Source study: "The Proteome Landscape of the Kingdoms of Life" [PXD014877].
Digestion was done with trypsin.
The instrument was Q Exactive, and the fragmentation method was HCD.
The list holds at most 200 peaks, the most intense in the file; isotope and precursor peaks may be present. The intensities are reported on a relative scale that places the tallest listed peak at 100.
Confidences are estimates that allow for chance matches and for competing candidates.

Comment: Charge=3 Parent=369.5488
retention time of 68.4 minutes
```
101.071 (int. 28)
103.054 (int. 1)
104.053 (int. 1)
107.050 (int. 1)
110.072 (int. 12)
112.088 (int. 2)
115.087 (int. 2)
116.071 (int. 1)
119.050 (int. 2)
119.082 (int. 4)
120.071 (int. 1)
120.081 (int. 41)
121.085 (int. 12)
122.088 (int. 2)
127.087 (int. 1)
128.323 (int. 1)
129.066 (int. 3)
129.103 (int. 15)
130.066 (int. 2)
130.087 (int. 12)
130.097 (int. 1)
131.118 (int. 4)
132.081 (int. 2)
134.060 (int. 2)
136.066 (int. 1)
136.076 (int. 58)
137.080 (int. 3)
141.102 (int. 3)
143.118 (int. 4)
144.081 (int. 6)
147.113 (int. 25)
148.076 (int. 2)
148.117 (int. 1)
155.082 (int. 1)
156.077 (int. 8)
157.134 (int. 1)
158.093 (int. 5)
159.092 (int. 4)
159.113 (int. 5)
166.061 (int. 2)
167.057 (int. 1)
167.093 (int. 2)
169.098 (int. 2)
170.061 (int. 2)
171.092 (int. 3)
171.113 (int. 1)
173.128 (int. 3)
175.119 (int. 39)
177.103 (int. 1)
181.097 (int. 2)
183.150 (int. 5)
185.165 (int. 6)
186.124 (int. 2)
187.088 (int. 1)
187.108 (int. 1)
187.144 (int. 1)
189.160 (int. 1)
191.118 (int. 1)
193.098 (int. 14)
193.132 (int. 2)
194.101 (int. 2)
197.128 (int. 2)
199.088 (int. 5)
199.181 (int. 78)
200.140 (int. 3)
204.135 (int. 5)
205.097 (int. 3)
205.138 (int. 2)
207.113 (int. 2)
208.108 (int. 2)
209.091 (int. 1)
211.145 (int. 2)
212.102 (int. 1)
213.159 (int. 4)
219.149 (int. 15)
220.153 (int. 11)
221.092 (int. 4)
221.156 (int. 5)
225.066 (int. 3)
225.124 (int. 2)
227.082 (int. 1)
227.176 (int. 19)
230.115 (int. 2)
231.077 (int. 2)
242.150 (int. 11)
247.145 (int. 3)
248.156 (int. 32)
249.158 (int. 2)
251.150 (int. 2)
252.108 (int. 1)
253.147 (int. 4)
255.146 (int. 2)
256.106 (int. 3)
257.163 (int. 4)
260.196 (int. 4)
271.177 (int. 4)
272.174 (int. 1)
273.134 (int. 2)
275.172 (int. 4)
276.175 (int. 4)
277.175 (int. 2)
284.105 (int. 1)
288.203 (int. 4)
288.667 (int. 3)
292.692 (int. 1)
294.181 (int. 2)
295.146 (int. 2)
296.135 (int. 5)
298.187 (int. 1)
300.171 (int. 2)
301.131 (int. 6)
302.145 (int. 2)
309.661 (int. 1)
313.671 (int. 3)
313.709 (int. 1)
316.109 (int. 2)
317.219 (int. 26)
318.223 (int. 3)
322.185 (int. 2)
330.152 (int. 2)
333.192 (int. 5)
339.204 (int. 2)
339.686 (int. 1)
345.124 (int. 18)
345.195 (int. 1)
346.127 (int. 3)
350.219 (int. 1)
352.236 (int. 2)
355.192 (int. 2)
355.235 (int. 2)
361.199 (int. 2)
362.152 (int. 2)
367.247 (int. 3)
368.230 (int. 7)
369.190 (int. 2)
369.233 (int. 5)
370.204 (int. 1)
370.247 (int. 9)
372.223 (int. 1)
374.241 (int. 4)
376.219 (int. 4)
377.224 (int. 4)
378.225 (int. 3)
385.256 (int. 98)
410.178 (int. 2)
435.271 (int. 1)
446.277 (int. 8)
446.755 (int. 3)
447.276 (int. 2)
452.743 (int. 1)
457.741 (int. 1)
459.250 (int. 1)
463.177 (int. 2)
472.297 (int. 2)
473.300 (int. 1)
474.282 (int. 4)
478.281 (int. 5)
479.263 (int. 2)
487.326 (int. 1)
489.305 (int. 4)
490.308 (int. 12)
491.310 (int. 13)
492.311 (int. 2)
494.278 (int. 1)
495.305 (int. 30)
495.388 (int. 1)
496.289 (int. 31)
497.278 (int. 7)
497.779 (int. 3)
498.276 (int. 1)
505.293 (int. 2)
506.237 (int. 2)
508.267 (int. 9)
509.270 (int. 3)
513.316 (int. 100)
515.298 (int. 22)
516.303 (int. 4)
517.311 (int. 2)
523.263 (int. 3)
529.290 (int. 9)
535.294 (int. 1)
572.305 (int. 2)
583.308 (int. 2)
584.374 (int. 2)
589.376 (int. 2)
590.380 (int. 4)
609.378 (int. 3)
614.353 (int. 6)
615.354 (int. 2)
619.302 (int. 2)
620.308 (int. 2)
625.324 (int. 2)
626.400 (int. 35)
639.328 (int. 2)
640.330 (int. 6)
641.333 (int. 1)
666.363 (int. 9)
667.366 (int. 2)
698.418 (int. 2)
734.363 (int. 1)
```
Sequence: LTH[Carbamidomethyl]NPLNLK
Estimated confidence: 0.40
Measured neutral mass: 1105.625 Da
Labelled peaks: 110.072 (imm H) | 129.103 (y(1)-18) | 130.087 (y(1)-17) | 147.113 (y(1)) | 148.117 (y(1) iso1) | 187.144 (a(2)) | 197.128 (b(2)-18) | 260.196 (y(2)) | 292.692 (y(5)(2+)) | 302.145 (b(5)-17(2+)) | 374.241 (y(3)) | 446.755 (y(7)(2+)) | 487.326 (y(4)) | 497.278 (y(8)(2+)) | 497.779 (y(8)(2+) iso1) | 498.276 (y(8)(2+) iso2) | 506.237 (b(4)-17) | 523.263 (b(4)) | 584.374 (y(5)) | 698.418 (y(6))